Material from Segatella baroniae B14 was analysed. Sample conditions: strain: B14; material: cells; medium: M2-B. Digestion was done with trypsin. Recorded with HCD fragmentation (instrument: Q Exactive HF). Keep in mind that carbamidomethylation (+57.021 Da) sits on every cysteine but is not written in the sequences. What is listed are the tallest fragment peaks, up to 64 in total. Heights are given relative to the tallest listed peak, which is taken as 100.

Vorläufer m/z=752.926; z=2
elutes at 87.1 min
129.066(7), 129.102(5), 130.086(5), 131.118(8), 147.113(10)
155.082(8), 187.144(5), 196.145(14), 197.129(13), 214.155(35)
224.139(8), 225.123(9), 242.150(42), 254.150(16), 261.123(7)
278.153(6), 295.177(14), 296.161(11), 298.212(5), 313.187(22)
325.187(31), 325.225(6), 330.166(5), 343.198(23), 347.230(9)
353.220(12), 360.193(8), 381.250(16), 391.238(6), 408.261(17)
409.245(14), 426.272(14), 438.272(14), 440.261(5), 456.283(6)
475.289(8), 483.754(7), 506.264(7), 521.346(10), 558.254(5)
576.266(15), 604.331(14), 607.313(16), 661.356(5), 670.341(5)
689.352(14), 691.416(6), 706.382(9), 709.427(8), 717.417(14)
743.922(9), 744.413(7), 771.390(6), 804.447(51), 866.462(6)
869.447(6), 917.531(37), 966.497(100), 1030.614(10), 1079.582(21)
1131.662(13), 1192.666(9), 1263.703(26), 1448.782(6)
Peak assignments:
y_1 +K: 147.113
y_2 +M: 278.153
y_3 +L: 391.238
y_4 +D: 506.264
y_5 +T: 607.313
y_6 +V: 706.382
y_7 +Y: 869.447
y_8 +P: 966.497
y_8^2: 483.754
y_9 +L: 1079.582
y_10 +L: 1192.666
y_11 +A: 1263.703
b_2 +QI: 242.150
b_3 +A: 313.187
b_4 +L: 426.272
y_1-18: 129.102
y_1-17: 130.086
y_6-17: 689.352
b_2-18: 224.139
b_2-17: 225.123
b_3-18: 295.177
b_3-17: 296.161
b_4-18: 408.261
b_4-17: 409.245
b_5-18: 521.346
a_2: 214.155
precursor-18^2: 743.922
precursor-17^2: 744.413
int(PY): 261.123
int(IAL): 298.212
int(TDL): 330.166
int(PYV): 360.193
int(PYVTD): 576.266
Rank 1: QIALLPYVTDLMK (prob. 99%)
Matched intensity: 57%; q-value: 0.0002; Protein match: Small ribosomal subunit protein bS18 (rpsR, D8DYP2); Species: Segatella baroniae; Order taken from the database: Q1-I2